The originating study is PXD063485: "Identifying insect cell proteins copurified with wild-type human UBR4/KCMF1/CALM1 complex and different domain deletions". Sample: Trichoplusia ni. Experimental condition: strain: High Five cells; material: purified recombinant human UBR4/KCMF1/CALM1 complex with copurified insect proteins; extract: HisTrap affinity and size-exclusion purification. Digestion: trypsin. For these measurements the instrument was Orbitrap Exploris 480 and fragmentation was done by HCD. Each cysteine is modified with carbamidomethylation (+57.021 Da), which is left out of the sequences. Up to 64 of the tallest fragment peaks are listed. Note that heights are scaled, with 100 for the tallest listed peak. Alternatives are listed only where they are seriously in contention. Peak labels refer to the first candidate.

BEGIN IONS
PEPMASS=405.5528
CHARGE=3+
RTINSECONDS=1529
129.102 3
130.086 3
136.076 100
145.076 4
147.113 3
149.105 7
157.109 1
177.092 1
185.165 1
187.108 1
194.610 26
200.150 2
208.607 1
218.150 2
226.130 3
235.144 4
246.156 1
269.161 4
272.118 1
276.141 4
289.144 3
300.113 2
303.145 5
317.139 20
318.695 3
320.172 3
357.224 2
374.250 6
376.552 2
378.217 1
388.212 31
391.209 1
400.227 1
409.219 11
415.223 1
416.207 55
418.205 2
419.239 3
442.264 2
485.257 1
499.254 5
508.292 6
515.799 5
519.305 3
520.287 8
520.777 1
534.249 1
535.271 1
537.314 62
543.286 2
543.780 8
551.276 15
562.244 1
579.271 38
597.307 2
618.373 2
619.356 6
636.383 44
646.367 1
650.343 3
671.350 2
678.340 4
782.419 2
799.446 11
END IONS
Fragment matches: 147.113: y1 | 218.150: y2 | 374.250: y3 | 537.314: y4 | 269.161: y4^2 | 636.383: y5 | 318.695: y5^2 | 799.446: y6 | 400.227: y6^2 | 317.139: b2 | 416.207: b3 | 208.607: b3^2 | 579.271: b4 | 678.340: b5 | 499.254: b7^2 | 129.102: y1-18 | 130.086: y1-17 | 357.224: y3-17 | 519.305: y4-18 | 520.287: y4-17 | 619.356: y5-17 | 782.419: y6-17 | 300.113: b2-17 | 562.244: b4-17 | 289.144: a2 | 388.212: a3 | 551.276: a4 | 650.343: a5 | 320.172: YR internal | 391.209: YRA internal | 419.239: VYR internal | 136.076: immonium Y
Putative IDs:
1. RCVYVYRAK, almost certain, 99%
Molecular formula: C54H87N17O13S | Calculated mass: 1213.6390 Da | Precursor mass error: -2.0 ppm | Matched intensity: 80% | Bond coverage: 7 of 8 | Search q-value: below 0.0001 | Source protein: Large ribosomal subunit protein eL33 (LOC113493012, A0A7E5VE68) | Protein positions: 92-100 | Protein's organism: Trichoplusia ni